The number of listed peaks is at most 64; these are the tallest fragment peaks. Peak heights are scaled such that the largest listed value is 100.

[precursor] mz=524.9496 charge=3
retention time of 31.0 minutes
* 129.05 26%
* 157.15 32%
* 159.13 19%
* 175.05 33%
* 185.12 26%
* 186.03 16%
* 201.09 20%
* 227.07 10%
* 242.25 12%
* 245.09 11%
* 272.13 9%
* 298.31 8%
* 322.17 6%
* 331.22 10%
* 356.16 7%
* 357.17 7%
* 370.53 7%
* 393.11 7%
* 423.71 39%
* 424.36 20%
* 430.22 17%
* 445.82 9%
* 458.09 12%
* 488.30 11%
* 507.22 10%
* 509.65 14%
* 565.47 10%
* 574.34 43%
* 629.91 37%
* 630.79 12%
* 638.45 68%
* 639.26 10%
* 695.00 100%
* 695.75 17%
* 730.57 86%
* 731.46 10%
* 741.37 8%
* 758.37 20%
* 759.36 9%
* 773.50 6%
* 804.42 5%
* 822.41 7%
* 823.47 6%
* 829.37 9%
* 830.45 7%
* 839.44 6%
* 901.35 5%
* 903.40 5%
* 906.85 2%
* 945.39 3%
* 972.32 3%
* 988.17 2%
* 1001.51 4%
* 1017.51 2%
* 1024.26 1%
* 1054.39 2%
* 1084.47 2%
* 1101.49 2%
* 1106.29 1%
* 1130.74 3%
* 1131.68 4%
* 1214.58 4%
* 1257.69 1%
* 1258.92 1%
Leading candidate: IAIQEGDSRDSIIR [0.99]
PTMs: none; Elemental formula: C65H113N21O24; Calculated monoisotopic mass: 1571.8267 Da; Precursor mass error: +0.2 ppm; Matched intensity: 55%; Bonds covered: 9 of 13; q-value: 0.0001; Protein: Leucine--tRNA ligase, cytoplasmic (lars1.L, Q6AX83); Residues: 1087-1100; Taxon: Xenopus laevis; Measured neutral mass: 1571.827 Da; Residues the ladder does not order: G6-D7, S8-D10
Peaks accounted for:
* 129.05 26% "none"
* 157.15 32% "a_2"
* 159.13 19% "none"
* 175.05 33% "y_1"
* 185.12 26% "b_2"
* 186.03 16% "none"
* 201.09 20% "y_3(2+)"
* 227.07 10% "none"
* 242.25 12% "none"
* 245.09 11% "none"
* 272.13 9% "none"
* 298.31 8% "b_3"
* 322.17 6% "none"
* 331.22 10% "none"
* 356.16 7% "none"
* 357.17 7% "none"
* 370.53 7% "none"
* 393.11 7% "none"
* 423.71 39% "y_7(2+)"
* 424.36 20% "none"
* 430.22 17% "none"
* 445.82 9% "none"
* 458.09 12% "none"
* 488.30 11% "y_4"
* 507.22 10% "none"
* 509.65 14% "y_9(2+)"
* 565.47 10% "y_10-H2O(2+)"
* 574.34 43% "y_10(2+)"
* 629.91 37% "none"
* 630.79 12% "none"
* 638.45 68% "y_11(2+)"
* 639.26 10% "none"
* 695.00 100% "y_12(2+)"
* 695.75 17% "none"
* 730.57 86% "y_13(2+)"
* 731.46 10% "none"
* 741.37 8% "y_6-H2O"
* 758.37 20% "none"
* 759.36 9% "none"
* 773.50 6% "none"
* 804.42 5% "none"
* 822.41 7% "none"
* 823.47 6% "none"
* 829.37 9% "y_7-NH3"
* 830.45 7% "none"
* 839.44 6% "none"
* 901.35 5% "none"
* 903.40 5% "none"
* 906.85 2% "none"
* 945.39 3% "none"
* 972.32 3% "none"
* 988.17 2% "none"
* 1001.51 4% "y_9-NH3"
* 1017.51 2% "none"
* 1024.26 1% "none"
* 1054.39 2% "none"
* 1084.47 2% "none"
* 1101.49 2% "none"
* 1106.29 1% "none"
* 1130.74 3% "none"
* 1131.68 4% "none"
* 1214.58 4% "none"
* 1257.69 1% "none"
* 1258.92 1% "none"

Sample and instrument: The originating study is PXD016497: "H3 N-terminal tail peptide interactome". Taxonomy: Xenopus laevis. Recorded for this sample: material: egg extract; extract: biotinylated H3.3 N-terminal tail peptide pull-down, streptavidin beads. Peptides were produced with trypsin as the protease. Peptides were fragmented with HCD and the spectra were recorded on Orbitrap Fusion. Low-resolution MS/MS; allow 0.5 m/z on fragment masses.